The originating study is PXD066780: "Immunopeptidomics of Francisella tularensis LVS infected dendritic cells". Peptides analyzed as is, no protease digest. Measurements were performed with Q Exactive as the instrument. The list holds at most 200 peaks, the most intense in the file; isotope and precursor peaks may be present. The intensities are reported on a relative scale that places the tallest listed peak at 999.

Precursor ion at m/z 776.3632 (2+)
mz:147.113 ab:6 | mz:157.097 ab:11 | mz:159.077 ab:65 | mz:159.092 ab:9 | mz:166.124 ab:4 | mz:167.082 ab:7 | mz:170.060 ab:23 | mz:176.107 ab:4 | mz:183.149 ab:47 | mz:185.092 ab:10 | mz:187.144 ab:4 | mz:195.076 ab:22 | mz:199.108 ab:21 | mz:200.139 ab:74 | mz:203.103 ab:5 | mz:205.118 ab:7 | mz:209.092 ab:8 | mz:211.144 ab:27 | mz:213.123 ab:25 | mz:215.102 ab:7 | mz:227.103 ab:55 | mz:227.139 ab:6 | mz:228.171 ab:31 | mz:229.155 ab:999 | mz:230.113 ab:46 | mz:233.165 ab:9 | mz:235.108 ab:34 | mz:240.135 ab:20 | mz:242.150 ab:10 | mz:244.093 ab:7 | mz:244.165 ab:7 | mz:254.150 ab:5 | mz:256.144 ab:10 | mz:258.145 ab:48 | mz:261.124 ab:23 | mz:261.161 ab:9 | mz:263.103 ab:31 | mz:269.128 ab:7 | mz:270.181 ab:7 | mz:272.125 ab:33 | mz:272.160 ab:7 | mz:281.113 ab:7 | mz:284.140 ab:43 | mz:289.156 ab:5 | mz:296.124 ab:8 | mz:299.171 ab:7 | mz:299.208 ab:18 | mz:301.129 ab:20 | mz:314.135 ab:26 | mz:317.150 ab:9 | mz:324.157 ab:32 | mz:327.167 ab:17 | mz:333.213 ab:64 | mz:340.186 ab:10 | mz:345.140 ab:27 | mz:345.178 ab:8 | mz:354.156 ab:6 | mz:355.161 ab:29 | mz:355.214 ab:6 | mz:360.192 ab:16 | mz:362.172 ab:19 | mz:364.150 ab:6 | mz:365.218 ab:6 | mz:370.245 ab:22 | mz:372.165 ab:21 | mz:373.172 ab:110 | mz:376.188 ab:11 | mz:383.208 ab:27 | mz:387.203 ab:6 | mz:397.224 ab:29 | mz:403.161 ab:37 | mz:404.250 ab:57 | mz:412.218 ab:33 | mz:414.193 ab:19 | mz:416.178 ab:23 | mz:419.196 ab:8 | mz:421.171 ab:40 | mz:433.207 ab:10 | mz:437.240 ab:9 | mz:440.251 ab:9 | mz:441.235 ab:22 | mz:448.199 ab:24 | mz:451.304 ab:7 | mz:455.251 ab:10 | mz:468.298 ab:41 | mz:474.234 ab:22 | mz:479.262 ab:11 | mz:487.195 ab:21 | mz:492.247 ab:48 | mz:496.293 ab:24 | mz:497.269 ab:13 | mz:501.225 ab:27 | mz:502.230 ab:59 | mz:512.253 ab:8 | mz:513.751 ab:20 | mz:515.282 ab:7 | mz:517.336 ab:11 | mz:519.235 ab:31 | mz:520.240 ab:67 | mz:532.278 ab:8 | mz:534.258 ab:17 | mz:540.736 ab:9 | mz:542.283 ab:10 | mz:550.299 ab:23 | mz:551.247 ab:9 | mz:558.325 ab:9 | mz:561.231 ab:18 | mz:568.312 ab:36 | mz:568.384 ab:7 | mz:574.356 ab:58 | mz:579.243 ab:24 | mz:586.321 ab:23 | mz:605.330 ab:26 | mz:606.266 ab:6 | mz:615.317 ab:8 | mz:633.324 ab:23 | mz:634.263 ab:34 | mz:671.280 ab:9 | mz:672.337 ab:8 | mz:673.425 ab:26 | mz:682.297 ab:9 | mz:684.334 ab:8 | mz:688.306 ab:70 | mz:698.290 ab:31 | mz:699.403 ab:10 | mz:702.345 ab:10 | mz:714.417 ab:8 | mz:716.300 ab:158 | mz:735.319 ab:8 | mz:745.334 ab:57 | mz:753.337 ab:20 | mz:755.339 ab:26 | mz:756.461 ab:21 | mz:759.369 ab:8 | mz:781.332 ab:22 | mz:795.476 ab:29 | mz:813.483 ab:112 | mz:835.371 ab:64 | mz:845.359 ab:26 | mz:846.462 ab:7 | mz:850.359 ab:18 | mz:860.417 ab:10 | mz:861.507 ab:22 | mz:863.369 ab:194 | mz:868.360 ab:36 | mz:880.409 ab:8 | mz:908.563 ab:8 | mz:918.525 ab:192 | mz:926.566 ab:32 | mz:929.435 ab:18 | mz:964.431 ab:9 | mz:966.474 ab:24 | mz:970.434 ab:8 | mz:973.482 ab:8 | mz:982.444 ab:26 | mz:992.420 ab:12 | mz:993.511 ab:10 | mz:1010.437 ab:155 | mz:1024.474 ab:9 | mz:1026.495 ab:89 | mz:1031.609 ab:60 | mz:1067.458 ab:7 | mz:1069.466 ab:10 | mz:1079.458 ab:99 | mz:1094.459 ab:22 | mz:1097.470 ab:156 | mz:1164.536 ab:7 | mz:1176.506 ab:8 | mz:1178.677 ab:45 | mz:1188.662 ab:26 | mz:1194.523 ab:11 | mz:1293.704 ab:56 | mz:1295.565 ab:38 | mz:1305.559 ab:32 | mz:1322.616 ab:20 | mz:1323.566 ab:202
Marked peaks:
229.155 → y2
455.251 → y4
542.283 → y5
973.482 → y8
1322.616 → y11
230.113 → b2
345.140 → b3
416.178 → b4
579.243 → b5
716.300 → b6
863.369 → b7
1010.437 → b8
1097.470 → b9
1194.523 → b10
1323.566 → b11
211.144 → y2-H2O
340.186 → y3-H2O
437.240 → y4-H2O
561.231 → b5-H2O
698.290 → b6-H2O
845.359 → b7-H2O
992.420 → b8-H2O
1079.458 → b9-H2O
1176.506 → b10-H2O
1305.559 → b11-H2O
317.150 → a3
551.247 → a5
688.306 → a6
835.371 → a7
982.444 → a8
1295.565 → a11
157.097 → internal SP-CO
167.082 → internal SP-H2O
185.092 → internal SP
199.108 → internal PE-CO
209.092 → internal PE-H2O
227.103 → internal PE
235.108 → internal AY
244.093 → internal QD
296.124 → internal SPE-H2O
301.129 → internal YH
314.135 → internal SPE
324.157 → internal PEP
372.165 → internal AYH
448.199 → internal YHF
487.195 → internal DAYH
519.235 → internal AYHF
ID: TQDAYHFFSPEPL (99%)
Modifications: none; From protein: Membrane-spanning 4-domains subfamily A member 6D (Ms4a6d, Q99N07); Residues: 159-171; Taxon: Mus musculus; Precursor neutral mass: 1550.712 Da